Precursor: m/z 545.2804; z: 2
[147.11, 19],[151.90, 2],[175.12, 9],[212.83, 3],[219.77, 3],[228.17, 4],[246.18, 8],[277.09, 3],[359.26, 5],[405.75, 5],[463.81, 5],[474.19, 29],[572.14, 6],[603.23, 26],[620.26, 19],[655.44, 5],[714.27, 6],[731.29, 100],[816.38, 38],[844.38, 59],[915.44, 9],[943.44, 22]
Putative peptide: RDSDEQIVK
Estimated confidence: confident
PTMs: none; Elemental formula: C44H76N14O18; Monoisotopic mass: 1088.5462 Da; Bond coverage: 5 of 8; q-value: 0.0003; Observed mass: 1088.546 Da
Matched peaks: 147.11 is y1 +K | 246.18 is y2 +V | 359.26 is y3 +I | 474.19 is b4 | 603.23 is b5 +E | 731.29 is b6 +Q | 844.38 is b7 +I | 943.44 is b8 +V | 228.17 is y2-H2O | 915.44 is y8-H2O | 714.27 is b6-NH3 | 816.38 is a7

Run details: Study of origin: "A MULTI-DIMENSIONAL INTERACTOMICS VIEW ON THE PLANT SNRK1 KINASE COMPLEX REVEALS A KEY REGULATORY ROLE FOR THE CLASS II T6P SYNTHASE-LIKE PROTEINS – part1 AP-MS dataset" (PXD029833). Species: Arabidopsis thaliana. Proteolysis was carried out with trypsin.